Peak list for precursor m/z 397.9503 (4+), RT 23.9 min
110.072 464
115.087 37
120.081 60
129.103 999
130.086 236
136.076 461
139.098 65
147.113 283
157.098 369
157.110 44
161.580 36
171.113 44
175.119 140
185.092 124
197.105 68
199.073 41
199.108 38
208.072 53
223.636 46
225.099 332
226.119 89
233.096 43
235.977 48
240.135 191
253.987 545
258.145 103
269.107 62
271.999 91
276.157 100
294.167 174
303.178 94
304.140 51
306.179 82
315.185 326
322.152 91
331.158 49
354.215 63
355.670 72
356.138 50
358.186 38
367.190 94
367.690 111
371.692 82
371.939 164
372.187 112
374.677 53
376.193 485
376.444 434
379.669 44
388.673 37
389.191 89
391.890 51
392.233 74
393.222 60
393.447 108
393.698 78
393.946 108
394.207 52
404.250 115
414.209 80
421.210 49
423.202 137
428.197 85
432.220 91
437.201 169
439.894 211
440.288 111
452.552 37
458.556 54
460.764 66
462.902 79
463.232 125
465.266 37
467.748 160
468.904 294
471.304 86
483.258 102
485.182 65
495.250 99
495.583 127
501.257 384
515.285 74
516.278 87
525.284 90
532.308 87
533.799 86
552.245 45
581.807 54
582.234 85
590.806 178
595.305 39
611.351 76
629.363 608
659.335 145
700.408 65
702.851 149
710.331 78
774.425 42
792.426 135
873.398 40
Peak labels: 147.113 = y1+ +K, 276.157 = y2+ +E, 404.250 = y3+ +K, 532.308 = y4+ +Q, 629.363 = y5+ +P, 315.185 = y5++, 792.426 = y6+ +Y, 460.764 = y7++ +K, 525.284 = y8++ +E, 590.806 = y9++ +M, 394.207 = y9+++, 659.335 = y10++ +H, 439.894 = y10+++, 702.851 = y11++ +S, 468.904 = y11+++, 501.257 = y12+++ +P, 376.193 = y12++++, 185.092 = b2+ +SP, 129.103 = y1-H2O+, 130.086 = y1-NH3+, 258.145 = y2-H2O+, 515.285 = y4-NH3+, 611.351 = y5-H2O+, 306.179 = y5-H2O++, 516.278 = y8-H2O++, 581.807 = y9-H2O++, 157.098 = a2+, 393.447 = precursor-H2O++++, 393.698 = precursor-NH3++++, 197.105 = internal SH-CO, 225.099 = internal SH, 226.119 = internal PQ, 269.107 = internal HM, 304.140 = internal PSH-H2O, 322.152 = internal PSH, 354.215 = internal PQK, 356.138 = internal SHM, 421.210 = internal EKY, 483.258 = internal PQKE, 485.182 = internal SHME, 552.245 = internal MEKY, 582.234 = internal PSHME, 710.331 = internal PSHMEK, 110.072 = H immonium, 136.076 = Y immonium, 376.444 = y12++++ 13C, 393.946 = precursor-NH3++++ 13C
Sequence: SPSHMEKYPQKEK, confident
Chemical formula: C69H109N19O22S | Calculated monoisotopic mass: 1587.7715 Da | Mass error: +0.4 ppm | Matched intensity: 65% | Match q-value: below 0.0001 | Taxon: Homo sapiens | Order taken from the database: none

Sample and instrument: The study covers Homo sapiens and Mus musculus. Protease: trypsin. For these measurements the instrument was Q Exactive.